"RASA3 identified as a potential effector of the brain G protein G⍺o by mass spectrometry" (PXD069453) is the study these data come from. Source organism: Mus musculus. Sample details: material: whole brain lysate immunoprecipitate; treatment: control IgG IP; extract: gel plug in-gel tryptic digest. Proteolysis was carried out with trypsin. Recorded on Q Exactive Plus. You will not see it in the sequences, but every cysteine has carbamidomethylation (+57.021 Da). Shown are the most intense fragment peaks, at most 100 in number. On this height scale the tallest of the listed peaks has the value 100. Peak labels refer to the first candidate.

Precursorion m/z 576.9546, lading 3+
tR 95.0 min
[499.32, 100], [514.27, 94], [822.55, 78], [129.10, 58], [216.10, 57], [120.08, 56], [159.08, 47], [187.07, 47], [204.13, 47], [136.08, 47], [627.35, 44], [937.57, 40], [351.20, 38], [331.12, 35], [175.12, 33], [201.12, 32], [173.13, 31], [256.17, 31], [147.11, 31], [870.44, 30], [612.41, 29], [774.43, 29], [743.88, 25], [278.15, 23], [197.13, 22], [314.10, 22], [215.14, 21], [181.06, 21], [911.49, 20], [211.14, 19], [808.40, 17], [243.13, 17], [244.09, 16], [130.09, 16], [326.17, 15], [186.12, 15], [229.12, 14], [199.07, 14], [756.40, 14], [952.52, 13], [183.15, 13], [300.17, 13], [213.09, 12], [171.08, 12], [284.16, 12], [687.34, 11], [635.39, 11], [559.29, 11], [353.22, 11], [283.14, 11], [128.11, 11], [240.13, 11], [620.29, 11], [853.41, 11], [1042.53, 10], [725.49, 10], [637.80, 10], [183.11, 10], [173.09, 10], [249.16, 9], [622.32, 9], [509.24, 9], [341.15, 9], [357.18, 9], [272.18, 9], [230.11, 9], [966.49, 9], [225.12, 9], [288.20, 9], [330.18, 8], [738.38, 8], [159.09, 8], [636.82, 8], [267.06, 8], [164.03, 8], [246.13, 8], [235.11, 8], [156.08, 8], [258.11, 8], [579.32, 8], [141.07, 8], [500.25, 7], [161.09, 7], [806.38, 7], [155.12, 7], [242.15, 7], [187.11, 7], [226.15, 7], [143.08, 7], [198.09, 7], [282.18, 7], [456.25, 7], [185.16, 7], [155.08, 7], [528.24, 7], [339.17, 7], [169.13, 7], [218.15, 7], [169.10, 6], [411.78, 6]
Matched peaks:
  175.12 y1
  514.27 y5
  627.35 y6
  774.43 y7
  911.49 y8
  456.25 y8^2
  1042.53 y9
  187.07 b2
  258.11 b3
  341.15 b4-H2O
  159.08 a2
  230.11 a3
  283.14 int PGQ
  120.08 immonium F
Best hit: DAATVTQMHFLPGQGR - 99%
Chemical formula: C74H117N23O23S; Calculated mass: 1727.8413 Da; Precursor mass error: +0.4 ppm; Explained intensity: 22%; Backbone bonds with an ion: 8 of 15; Species: Mus musculus; Measured neutral mass: 1727.842 Da